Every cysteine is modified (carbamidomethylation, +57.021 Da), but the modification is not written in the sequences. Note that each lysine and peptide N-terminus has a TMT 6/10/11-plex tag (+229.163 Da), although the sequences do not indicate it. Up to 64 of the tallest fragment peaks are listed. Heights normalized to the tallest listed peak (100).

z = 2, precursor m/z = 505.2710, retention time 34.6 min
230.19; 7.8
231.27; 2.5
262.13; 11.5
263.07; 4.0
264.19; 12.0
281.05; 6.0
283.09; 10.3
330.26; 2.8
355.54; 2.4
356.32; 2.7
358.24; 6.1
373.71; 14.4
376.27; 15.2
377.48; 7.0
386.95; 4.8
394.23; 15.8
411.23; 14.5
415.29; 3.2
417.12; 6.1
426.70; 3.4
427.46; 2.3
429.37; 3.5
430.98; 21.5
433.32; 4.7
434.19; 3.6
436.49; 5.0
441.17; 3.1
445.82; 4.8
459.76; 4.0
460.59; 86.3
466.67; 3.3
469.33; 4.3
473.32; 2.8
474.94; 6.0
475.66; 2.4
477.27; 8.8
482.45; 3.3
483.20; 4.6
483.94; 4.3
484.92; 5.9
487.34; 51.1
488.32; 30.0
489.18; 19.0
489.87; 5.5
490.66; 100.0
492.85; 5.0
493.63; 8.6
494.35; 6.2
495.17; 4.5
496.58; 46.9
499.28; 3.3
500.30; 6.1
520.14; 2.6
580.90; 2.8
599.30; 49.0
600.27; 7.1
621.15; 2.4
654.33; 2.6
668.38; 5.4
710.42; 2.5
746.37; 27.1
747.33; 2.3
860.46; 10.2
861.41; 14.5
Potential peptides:
1. GAAAVFNM, 0.99
Chemical formula: C42[13C]4H73N10[15N]O12S
Theoretical neutral mass: 1008.5265 Da
Precursor mass error: +0.9 ppm
Backbone bonds with an ion: 6 of 7
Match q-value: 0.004
Taxon: Mus musculus
Observed mass: 1008.527 Da
Fragment ions: b5 at 599.30 | parent-H2O²⁺ at 496.58 | b6 at 746.37 | y3-NH3 at 394.23 | y3 or b3-H2O at 411.23 | y2 at 264.19 | b7 at 860.46 | b5 iso1 at 600.27 | b2 at 358.24 | b4 at 500.30 | b3 at 429.37 | a2 at 330.26 | b6 iso1 at 747.33

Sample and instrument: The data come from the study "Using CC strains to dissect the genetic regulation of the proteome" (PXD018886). Source organism: Mus musculus. Recorded for this sample: material: liver; strain: Collaborative Cross inbred strains (mixed); mixed: 10 Collaborative Cross mice of both sexes plus pooled reference channel. Digestion protease: trypsin. The mass spectrometer used was Orbitrap Fusion Lumos, with CID as the fragmentation method. The fragment scans are low resolution (about ±0.5 m/z).